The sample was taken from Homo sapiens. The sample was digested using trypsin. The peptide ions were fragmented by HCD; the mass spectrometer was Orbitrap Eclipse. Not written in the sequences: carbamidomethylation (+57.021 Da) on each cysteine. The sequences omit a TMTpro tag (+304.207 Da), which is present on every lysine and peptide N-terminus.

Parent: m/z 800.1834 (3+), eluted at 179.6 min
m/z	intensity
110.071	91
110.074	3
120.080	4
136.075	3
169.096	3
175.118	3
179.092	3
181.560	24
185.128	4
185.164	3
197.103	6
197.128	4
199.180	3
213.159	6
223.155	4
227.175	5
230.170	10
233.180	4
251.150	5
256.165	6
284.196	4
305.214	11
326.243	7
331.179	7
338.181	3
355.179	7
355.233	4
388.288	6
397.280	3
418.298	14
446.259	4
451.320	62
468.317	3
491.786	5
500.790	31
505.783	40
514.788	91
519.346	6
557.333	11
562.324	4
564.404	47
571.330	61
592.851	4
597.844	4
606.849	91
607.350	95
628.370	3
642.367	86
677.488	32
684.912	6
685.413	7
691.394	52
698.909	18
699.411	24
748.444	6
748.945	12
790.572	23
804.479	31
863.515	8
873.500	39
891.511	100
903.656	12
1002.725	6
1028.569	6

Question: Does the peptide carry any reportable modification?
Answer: No, there is none to report.

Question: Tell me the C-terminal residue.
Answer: The residue is lysine (K).

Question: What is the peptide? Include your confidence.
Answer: LTGDLSHLAAIVILLLK
Est. probability: 99%

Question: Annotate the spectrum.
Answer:
- 110.071: immonium H
- 185.128: int(LA)
- 185.164: int(IV-CO)
- 199.180: int(IL-CO)
- 213.159: int(IV)
- 223.155: int(HL-CO)
- 227.175: int(IL)
- 251.150: int(HL)
- 256.165: int(LAA)
- 284.196: int(AIV)
- 305.214: whole tag
- 326.243: int(IVI)
- 338.181: int(LSH)
- 355.233: int(AAIV)
- 397.280: int(AIVI)
- 418.298: b1
- 451.320: y1
- 505.783: b7-H2O^2
- 514.788: b7^2
- 519.346: b2
- 562.324: b8-H2O^2
- 564.404: y2
- 571.330: b8^2
- 597.844: b9-H2O^2
- 606.849: b9^2
- 607.350: b9^2+i
- 642.367: b10^2
- 677.488: y3
- 691.394: b4
- 698.909: b11^2
- 699.411: b11^2+i
- 748.444: b12^2
- 790.572: y4
- 804.479: b5
- 863.515: a6
- 873.500: b6-H2O
- 891.511: b6
- 903.656: y5
- 1002.725: y6
- 1028.569: b7

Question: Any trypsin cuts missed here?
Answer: Missed sites: 0.

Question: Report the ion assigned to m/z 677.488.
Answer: m/z 677.488: y3, the last 3 residues (LLK), charge 1+.

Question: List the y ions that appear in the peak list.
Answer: y1, y2, y3, y4, y5 and y6.